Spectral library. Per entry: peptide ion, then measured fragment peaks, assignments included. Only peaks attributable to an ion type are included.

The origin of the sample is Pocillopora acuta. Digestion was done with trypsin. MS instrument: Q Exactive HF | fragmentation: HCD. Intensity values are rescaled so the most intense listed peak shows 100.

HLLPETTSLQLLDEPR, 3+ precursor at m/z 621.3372
742.410=100 = y6
272.172=96 = y2
629.324=93 = y5
175.119=85 = y1
870.470=71 = y7
861.449=66 = b8-H2O
516.238=53 = y4
879.458=48 = b8
853.450=42 = y7-NH3
401.216=40 = y3
251.150=40 = b2
364.237=33 = b3
590.339=30 = b5
Est. probability: 99%

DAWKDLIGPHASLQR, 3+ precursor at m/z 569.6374
159.092=100 = imm. W
667.881=58 = y12^2
865.464=55 = y8
603.833=55 = y11^2
574.330=46 = y5
433.235=31 = y8^2
159.076=28 = a2
503.294=24 = y4
201.123=21 = internal SL
808.443=20 = y7
711.390=19 = y6
489.777=19 = y9^2
175.119=19 = y1
404.724=18 = y7^2
356.198=18 = y6^2
761.424=13 = y13^2+i
507.948=13 = y13^3+i
507.612=12 = y13^3
978.548=11 = y9
229.118=10 = internal DL
187.070=9 = b2
531.294=9 = y14^3
563.967=9 = p-NH3^3
729.361=9 = b6
567.296=8 = b10^2
899.455=8 = b8
760.920=8 = y13^2
315.182=6 = internal WK
1206.661=6 = y11
357.212=6 = internal KDL
616.270=6 = b5
563.635=5 = p-H2O^3
173.129=5 = internal SL-CO
470.299=5 = internal KDLI
Est. probability: 99%

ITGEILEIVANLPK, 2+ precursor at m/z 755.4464
996.610=100 = y9
401.203=98 = b4
129.102=92 = y1-H2O
883.525=79 = y8
244.165=73 = y2
288.119=68 = internal TGE
215.139=67 = b2
187.144=65 = a2
641.399=55 = y6
514.286=38 = b5
542.335=36 = y5
373.208=36 = a4
1109.693=35 = y10
325.187=33 = internal NLP
254.150=31 = b3-H2O
243.132=24 = internal EI
486.293=22 = a5
383.193=20 = b4-H2O
471.294=20 = y4
187.071=20 = internal GE
159.076=18 = internal TG
186.087=17 = internal AN
197.128=17 = b2-H2O
272.159=16 = b3
200.140=15 = internal NL-CO
227.177=15 = internal IL
199.180=15 = internal IL-CO
357.253=14 = y3
496.279=14 = b5-H2O
147.113=14 = y1
228.134=13 = internal NL
398.242=13 = internal IVAN
226.155=12 = y2-H2O
413.242=12 = internal GEIL
285.157=11 = internal VAN
Est. probability: 99%

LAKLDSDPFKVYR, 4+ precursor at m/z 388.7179
405.236=100 = y6^2
120.081=75 = imm. F
620.321=65 = y10^2
565.347=55 = y4
437.251=42 = y3
563.781=38 = y9^2
809.463=36 = y6
712.413=33 = y5
338.182=32 = y2
175.119=31 = y1
136.076=23 = imm. Y
217.133=21 = internal PF-CO
506.266=20 = y8^2
200.139=17 = internal AK
229.119=17 = internal LD
201.123=15 = internal LD-CO
431.177=11 = internal LDSD
245.129=10 = internal PF
157.133=9 = a2
313.223=9 = b3
356.710=9 = y5^2
1011.525=9 = y8
321.157=8 = y2-NH3
456.581=8 = y11^3
480.263=8 = y12^3
743.389=7 = b7
185.129=7 = b2
242.187=6 = internal KL
Est. probability: 99%